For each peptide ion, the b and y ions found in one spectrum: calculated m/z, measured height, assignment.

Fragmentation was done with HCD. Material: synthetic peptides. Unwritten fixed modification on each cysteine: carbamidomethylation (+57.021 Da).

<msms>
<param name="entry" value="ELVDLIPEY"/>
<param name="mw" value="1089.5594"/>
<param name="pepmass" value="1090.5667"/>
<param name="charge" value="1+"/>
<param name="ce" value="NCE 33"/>
<mz>182.081 243.134 311.124 342.202 408.177 457.229 521.261 570.313 683.397</mz>
<rel>1 45 6 32 93 100 11 97 9</rel>
<label>"y1" "b2" "y2" "b3" "y3" "b4" "y4" "b5" "b6"</label>
</msms>

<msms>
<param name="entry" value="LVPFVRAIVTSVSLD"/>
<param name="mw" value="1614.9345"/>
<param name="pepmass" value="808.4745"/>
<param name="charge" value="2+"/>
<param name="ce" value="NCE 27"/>
<mz>134.045 213.160 247.129 310.213 334.161 392.247 433.229 448.789 457.281 498.324 520.261 548.847 556.349 592.364 621.309 641.898 685.414 702.398 712.450 720.377 783.488 896.572 995.640 1060.600 1096.688 1159.668 1183.720 1282.788 1306.737 1369.820 1403.789</mz>
<rel>5 100 97 3 84 12 19 3 4 8 18 10 8 11 30 5 23 76 7 16 51 52 69 9 30 6 24 67 6 38 88</rel>
<label>"y1" "b2" "y2" "b3" "y3" "b7^2" "y4" "b8^2" "b4" "b9^2" "y5" "b10^2" "b5" "b11^2" "y6" "b12^2" "b13^2" "y13^2" "b6" "y7" "b7" "b8" "b9" "y10" "b10" "y11" "b11" "b12" "y12" "b13" "y13"</label>
</msms>

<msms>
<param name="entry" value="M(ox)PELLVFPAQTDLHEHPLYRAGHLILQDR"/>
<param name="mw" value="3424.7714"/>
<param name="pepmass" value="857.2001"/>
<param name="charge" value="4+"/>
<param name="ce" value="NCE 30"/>
<mz>175.119 245.095 374.138 487.222 600.306 652.350 671.373 690.045 699.375 728.387 762.070 776.441 804.756 828.435 844.971 846.443 860.786 869.429 909.492 909.809 942.831 943.496 978.022 980.526 1018.221 1034.564 1092.077 1093.586 1142.591 1142.601 1206.630 1242.149 1243.639 1290.675 1364.209</mz>
<rel>13 20 18 17 14 4 3 7 10 2 3 16 4 10 21 6 100 2 12 56 15 17 12 10 3 7 5 2 8 8 4 4 2 20 4</rel>
<label>"y1" "b2" "b3" "b4" "b5" "y16^3" "y11^2" "y17^3" "b6" "y18^3" "y19^3" "y13^2" "y20^3" "y21^3" "y14^2" "b7" "y22^3" "b15^2" "y15^2" "y23^3" "y24^3" "b8" "y16^2" "y25^3" "y26^3" "y17^2" "y18^2" "y28^3" "b10" "y19^2" "y20^2" "y21^2" "b11" "y22^2" "y23^2"</label>
</msms>

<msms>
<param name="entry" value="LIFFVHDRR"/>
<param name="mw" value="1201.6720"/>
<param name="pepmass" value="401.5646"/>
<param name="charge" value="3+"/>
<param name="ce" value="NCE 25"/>
<mz>166.114 175.119 227.175 292.157 331.220 341.691 415.225 488.759 545.301 583.306</mz>
<rel>1 10 7 2 9 2 8 100 31 1</rel>
<label>"y2^2" "y1" "b2" "y4^2" "y2" "y5^2" "y6^2" "y7^2" "y8^2" "y4"</label>
</msms>